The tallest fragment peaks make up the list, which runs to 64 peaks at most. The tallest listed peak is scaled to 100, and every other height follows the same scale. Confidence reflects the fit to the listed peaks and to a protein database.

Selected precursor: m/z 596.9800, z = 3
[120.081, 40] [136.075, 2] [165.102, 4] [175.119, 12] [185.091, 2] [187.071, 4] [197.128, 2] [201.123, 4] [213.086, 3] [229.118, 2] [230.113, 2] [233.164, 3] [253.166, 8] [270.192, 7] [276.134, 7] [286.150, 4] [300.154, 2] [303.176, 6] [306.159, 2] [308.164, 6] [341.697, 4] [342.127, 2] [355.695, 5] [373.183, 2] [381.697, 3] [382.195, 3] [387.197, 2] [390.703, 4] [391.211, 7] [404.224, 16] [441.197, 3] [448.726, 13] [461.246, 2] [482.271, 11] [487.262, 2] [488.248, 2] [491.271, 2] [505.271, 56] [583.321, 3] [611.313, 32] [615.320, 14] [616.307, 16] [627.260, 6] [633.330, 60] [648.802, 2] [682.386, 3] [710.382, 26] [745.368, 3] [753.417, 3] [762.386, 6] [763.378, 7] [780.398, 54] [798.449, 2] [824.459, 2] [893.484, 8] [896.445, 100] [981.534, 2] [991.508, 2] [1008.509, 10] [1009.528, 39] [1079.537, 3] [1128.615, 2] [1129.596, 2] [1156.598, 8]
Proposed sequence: LRPDEVADLFQTTQR
Confidence: high, 99%
Next best: none in contention
PTMs: none | Molecular formula: C77H125N23O26 | Monoisotopic mass: 1787.9166 Da | Matched intensity: 94% | Bonds covered: 12 of 14 | Organism: Homo sapiens | Order not shown by the fragments: L1-R2, P3-D4
Marked peaks:
Imm-F: 120.081
y1: 175.119
internal PD-CO: 185.091
internal AD: 187.071
internal EV-CO: 201.123
internal PD: 213.086
internal EV: 229.118
internal QT: 230.113
b2-NH3: 253.166
b2: 270.192
internal FQ: 276.134
y2-NH3: 286.150
internal EVA: 300.154
y2: 303.176
b5^2: 306.159
y5-H2O^2: 308.164
internal PDE: 342.127
b6^2: 355.695
y6-H2O^2: 381.697
y3-NH3: 387.197
y6^2: 390.703
b7^2: 391.211
y3: 404.224
internal PDEV: 441.197
b8^2: 448.726
b4: 482.271
y4-H2O: 487.262
y4-NH3: 488.248
y4: 505.271
a5: 583.321
b5: 611.313
y5-H2O: 615.320
y5-NH3: 616.307
internal PDEVAD: 627.260
y5: 633.330
a6: 682.386
b6: 710.382
y6-H2O: 762.386
y6-NH3: 763.378
y6: 780.398
y7: 893.484
b8: 896.445
a9: 981.534
y8: 1008.509
b9: 1009.528
y9: 1079.537
b10: 1156.598

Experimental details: Source species: Homo sapiens. Fragmentation method: HCD.